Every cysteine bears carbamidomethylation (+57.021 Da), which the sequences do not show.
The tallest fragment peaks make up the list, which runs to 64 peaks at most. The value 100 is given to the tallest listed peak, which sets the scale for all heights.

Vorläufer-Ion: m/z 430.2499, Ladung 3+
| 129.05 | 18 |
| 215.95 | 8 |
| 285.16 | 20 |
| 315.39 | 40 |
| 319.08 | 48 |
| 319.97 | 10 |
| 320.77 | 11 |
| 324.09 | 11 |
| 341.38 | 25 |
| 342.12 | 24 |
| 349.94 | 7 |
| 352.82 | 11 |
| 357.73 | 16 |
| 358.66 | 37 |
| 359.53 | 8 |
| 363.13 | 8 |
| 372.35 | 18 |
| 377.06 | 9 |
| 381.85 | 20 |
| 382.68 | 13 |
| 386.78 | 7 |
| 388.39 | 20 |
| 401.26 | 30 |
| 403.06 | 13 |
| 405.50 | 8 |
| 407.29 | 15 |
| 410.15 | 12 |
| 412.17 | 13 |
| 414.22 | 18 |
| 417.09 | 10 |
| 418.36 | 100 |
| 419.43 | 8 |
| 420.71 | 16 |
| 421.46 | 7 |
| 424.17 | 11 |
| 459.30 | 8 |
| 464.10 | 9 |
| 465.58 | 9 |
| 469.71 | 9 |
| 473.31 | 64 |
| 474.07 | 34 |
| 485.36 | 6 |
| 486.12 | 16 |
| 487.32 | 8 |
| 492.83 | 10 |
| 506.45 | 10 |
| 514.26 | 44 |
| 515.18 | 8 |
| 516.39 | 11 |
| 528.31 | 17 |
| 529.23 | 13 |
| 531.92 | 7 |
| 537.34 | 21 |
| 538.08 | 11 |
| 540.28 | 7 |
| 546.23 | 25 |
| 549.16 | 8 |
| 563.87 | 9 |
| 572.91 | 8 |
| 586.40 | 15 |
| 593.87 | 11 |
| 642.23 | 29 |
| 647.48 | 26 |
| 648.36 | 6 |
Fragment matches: 319.08: y3 | 418.36: y4 | 546.23: y5 | 324.09: y6^2+ | 388.39: y7^2+ | 473.31: y9^2+ | 537.34: y10^2+ | 358.66: y10^3+ | 572.91: y11^2+ | 215.95: b3 | 514.26: b6 | 642.23: b7 | 372.35: b8^2+ or b12^3+ | 419.43: y4 13C | 515.18: b6 13C
Candidate: SGAKGIKTQVSGR
Estimated probability: 99%
Alternative assignments: none close
PTMs: none; Precursor error: +1.5 ppm; Share of listed intensity explained: 40%; Bonds covered: 8 of 12; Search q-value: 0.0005; Observed mass: 1287.728 Da

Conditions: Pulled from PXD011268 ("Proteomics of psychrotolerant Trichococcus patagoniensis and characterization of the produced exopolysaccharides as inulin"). The sample was obtained from Trichococcus patagoniensis. Recorded for this sample: strain: DSM 18806T; material: cells; treatment: growth at 30 °C; extract: French press lysate, in-gel tryptic digest; fraction: gel slice c. For digestion, trypsin was used. The instrument was LTQ Orbitrap, and the fragmentation method was CID. MS2 resolution: low (0.5 m/z tolerance).